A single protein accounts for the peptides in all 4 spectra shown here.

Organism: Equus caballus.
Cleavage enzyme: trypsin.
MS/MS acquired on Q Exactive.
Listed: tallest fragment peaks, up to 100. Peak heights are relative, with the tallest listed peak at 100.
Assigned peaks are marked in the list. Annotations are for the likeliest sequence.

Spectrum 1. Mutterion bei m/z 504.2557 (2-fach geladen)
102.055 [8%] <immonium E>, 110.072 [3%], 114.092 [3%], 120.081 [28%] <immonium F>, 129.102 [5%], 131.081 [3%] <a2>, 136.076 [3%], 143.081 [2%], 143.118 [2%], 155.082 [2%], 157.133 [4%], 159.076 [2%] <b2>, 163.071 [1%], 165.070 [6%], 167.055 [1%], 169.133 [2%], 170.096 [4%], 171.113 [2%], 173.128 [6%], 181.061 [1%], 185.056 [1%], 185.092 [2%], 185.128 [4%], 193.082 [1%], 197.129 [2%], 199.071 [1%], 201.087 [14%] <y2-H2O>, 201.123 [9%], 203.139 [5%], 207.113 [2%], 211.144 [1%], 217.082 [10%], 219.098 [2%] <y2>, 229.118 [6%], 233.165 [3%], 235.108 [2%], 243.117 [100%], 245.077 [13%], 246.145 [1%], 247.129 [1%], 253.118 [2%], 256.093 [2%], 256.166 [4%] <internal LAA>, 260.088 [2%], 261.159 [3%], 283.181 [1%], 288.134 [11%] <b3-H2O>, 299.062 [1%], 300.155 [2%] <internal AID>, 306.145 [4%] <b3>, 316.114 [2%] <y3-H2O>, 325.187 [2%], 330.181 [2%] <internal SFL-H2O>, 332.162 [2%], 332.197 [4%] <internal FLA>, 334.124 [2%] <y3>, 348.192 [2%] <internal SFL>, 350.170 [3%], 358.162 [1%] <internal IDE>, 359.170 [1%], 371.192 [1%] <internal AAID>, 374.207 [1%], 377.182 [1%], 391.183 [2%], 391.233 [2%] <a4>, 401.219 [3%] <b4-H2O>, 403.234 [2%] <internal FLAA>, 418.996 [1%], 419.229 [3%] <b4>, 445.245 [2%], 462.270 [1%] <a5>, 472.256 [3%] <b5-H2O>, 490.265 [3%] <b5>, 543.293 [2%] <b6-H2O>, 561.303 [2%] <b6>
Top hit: ASFLAAIDEA
Probability correct: 99%
Not ruled out: none in contention

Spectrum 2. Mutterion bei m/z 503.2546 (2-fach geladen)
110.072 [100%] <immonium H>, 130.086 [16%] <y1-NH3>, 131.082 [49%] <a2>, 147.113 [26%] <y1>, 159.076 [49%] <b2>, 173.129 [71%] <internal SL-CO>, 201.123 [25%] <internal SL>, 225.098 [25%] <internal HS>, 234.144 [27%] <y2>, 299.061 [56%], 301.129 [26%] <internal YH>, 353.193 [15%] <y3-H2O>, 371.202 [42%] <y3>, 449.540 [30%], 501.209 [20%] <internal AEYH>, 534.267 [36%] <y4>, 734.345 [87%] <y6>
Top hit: ASLAEYHSK
Probability correct: 99%
Not ruled out: none in contention

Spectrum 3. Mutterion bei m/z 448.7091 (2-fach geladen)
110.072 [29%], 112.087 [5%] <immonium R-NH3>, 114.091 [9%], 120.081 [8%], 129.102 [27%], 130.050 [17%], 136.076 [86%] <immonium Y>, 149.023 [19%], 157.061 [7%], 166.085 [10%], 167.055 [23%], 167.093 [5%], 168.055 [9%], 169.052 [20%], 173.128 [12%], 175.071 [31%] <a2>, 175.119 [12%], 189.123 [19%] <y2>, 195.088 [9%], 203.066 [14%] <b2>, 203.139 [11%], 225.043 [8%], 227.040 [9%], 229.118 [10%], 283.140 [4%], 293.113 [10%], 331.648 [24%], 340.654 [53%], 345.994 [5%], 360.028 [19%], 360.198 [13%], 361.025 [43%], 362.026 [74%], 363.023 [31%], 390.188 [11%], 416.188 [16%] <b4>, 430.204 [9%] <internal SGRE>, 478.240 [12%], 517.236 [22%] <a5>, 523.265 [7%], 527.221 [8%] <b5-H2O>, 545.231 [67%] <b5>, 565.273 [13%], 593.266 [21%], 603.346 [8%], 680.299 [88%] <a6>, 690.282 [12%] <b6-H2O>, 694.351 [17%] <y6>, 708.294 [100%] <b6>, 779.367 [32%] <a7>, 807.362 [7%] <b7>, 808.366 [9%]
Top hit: DSGREYVA
Probability correct: 98%
Not ruled out: none in contention

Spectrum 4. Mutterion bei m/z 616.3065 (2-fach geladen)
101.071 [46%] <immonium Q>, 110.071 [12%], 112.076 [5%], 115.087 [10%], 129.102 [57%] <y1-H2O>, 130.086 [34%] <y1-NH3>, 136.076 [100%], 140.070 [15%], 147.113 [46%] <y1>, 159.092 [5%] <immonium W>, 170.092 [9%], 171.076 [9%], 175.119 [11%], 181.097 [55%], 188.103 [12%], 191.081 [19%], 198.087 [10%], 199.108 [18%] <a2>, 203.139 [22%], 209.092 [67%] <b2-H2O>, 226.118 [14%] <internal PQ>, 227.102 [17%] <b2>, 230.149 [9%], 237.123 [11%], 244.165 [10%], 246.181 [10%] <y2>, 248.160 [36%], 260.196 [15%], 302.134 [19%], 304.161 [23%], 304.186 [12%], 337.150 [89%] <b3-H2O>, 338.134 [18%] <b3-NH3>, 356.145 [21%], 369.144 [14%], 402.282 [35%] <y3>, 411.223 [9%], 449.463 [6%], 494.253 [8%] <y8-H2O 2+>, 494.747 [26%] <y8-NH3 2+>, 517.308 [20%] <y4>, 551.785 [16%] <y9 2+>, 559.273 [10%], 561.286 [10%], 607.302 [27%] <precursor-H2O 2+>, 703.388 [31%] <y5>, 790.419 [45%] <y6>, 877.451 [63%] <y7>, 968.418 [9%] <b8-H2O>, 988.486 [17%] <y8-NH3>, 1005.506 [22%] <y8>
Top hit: EPQSSWDRVK
Probability correct: 99%
Not ruled out: none in contention

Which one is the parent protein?
Apolipoprotein A-I (APOA1, A0A9L0RR06).

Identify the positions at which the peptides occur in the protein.
EPQSSWDRVK (26-35), DSGREYVA (47-54), ASLAEYHSK (195-203), ASFLAAIDEA (235-244).

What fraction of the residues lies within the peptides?
Coverage = 37/251 residues = 15%.